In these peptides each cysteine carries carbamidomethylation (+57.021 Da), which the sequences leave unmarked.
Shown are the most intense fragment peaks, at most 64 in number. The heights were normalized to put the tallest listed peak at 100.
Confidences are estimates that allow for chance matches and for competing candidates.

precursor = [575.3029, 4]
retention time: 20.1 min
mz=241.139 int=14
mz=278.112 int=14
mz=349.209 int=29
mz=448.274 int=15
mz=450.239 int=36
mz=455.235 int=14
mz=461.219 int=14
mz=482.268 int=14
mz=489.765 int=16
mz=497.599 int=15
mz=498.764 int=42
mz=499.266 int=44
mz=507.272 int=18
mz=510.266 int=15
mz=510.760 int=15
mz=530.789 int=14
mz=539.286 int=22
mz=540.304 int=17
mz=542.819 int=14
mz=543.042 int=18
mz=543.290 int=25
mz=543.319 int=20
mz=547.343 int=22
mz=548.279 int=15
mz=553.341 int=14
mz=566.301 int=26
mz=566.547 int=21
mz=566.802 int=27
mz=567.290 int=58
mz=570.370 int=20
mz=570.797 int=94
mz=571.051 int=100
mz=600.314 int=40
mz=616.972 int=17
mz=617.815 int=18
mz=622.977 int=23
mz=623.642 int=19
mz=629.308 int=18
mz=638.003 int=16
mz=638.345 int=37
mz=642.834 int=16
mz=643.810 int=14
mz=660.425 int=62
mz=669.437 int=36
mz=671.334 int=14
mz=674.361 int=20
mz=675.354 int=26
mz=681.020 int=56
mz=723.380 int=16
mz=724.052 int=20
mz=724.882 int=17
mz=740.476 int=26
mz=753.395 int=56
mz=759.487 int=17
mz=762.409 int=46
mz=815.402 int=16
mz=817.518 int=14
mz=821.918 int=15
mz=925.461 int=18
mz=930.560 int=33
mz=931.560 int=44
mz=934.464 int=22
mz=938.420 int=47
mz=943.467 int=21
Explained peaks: 762.409 y8 | 450.239 y9²⁺ +H | 498.764 y10²⁺ +P | 567.290 y11²⁺ +H | 617.815 y12²⁺ +T | 674.361 y13²⁺ +L | 724.882 y14²⁺ +T | 753.395 y15²⁺ +G | 821.918 y16²⁺ +H | 548.279 y16³⁺ | 600.314 y18³⁺ +VG | 638.003 y19³⁺ +L | 681.020 y20³⁺ +E | 543.042 y21⁴⁺ +K | 540.304 y6-H2O | 489.765 y10-H2O²⁺ | 482.268 b4-H2O | 638.345 b6-H2O | 934.464 b9-NH3 | 642.834 b12-H2O²⁺ | 570.797 parent-H2O⁴⁺ | 571.051 parent-NH3⁴⁺ | 499.266 y10²⁺ 13C | 543.290 y21⁴⁺ 13C
First choice: EKELVGHGTLTHPHGFGSPIGK
Probability: 99%
Competing matches: none found
Chemical formula: C103H160N30O30
Theoretical neutral mass: 2297.1917 Da
Matched intensity: 49%
Observed mass: 2297.182 Da

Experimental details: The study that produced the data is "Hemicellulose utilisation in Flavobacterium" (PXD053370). Species of origin: Flavobacterium sp. F52. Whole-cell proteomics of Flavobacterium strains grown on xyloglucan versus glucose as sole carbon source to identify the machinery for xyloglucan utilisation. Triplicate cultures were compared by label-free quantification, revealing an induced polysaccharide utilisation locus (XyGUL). The sample was digested using trypsin. For these measurements the instrument was Orbitrap Fusion.